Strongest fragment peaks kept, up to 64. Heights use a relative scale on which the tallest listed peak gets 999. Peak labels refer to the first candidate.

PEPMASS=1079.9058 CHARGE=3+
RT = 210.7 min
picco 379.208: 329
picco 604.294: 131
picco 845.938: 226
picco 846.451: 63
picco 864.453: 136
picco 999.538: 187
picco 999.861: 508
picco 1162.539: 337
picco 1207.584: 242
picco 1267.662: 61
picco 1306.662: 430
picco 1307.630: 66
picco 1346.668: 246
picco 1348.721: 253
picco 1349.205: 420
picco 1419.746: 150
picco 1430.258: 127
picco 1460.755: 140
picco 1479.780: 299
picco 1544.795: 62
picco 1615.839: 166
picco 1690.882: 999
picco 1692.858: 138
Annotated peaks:
| m/z | ion |
|---|---|
| 1479.78 | y13 |
| 1690.88 | y15 |
| 845.94 | y15^2+ |
| 1348.72 | y23^2+ |
| 1430.26 | y24^2+ |
| 379.21 | b3 |
| 1207.58 | b9 |
| 604.29 | b9^2+ |
| 1306.66 | b10 |
| 1419.75 | b11 |
Putative peptide: LQHYYQFQVVLKPNPANFQELYLGSLK [90%]
Modified residues: none | Molecular formula: C154H229N37O40 | Monoisotopic mass: 3236.7023 Da | Precursor error: -2.1 ppm | Protein match: Glycine--tRNA ligase alpha subunit (glyQ, Q88RR8) | Precursor neutral mass: 3236.696 Da | Residues whose order the peaks leave open: L1-H3, Y5-V9, P13-N14, P15-K27

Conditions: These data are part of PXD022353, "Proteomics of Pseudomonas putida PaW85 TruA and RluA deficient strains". Source organism: Pseudomonas putida KT2440. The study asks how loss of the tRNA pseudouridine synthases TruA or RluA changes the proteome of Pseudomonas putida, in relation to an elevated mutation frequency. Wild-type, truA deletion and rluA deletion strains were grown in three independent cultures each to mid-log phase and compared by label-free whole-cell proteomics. Digestion enzyme: trypsin. The instrument in this experiment was LTQ Orbitrap XL.